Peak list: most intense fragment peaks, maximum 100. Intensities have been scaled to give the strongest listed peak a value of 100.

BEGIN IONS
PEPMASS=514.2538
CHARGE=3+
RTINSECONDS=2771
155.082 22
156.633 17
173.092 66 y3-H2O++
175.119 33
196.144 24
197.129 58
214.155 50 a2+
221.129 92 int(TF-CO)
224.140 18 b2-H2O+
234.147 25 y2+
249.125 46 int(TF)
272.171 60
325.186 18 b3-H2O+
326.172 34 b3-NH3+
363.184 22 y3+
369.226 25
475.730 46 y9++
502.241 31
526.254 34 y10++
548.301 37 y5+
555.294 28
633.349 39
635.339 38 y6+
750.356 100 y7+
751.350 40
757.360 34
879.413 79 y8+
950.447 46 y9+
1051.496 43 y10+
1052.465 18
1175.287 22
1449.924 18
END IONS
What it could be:
  QLTFTAEDSGKESK	confident
Modified residues: none; Theoretical neutral mass: 1539.7417 Da; Mass error: -1.4 ppm; Matched intensity: 63%; Backbone bonds with an ion: 8 of 13; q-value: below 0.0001; Source protein: Translin-associated protein X (Tsnax, Q9QZE7); Residues: 151-164; Species: Mus musculus

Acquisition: This sample is of Mus musculus origin. The peptides result from digestion with trypsin. Note that the data were acquired on Orbitrap Exploris 480 with HCD fragmentation.